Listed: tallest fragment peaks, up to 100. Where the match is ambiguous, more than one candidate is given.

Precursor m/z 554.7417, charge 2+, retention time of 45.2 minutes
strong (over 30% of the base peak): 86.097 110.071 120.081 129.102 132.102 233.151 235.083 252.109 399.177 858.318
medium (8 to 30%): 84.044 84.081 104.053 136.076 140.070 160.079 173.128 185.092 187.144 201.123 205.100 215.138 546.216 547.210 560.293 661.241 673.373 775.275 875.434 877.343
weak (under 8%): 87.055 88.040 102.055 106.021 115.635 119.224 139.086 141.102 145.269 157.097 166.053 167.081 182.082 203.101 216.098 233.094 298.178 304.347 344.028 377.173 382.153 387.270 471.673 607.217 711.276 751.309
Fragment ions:
132.102: y_1 +L
233.151: y_2 +T
252.109: b_2 +NH
399.177: b_3 +F
546.216: b_4 +M[+15.9949]
661.241: b_5 +D
775.275: b_6 +N
215.138: y_2-18
235.083: b_2-17
382.153: b_3-17
858.318: b_7-18
87.055: a_1
185.092: internal-TT-18
203.101: internal-TT
216.098: internal-NT
86.097: imm(L/I)
88.040: imm(D)
104.053: imm(M)
110.071: imm(H)
120.081: imm(F)
Best candidate: NHFM[+15.9949]DNTTL, 99%
PTMs: oxidation on M4
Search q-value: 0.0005
From protein: Serine/threonine-protein kinase Nek9 (NEK9, Q8TD19)
Position in protein: 116-124
Taxon: Homo sapiens

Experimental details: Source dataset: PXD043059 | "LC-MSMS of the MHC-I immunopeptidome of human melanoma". In terms of species, the sample is from Homo sapiens. Recorded for this sample: extract: MHC class I immunoprecipitated peptides. Note that the peptides were measured with no protease digestion. Acquired on orbitrap.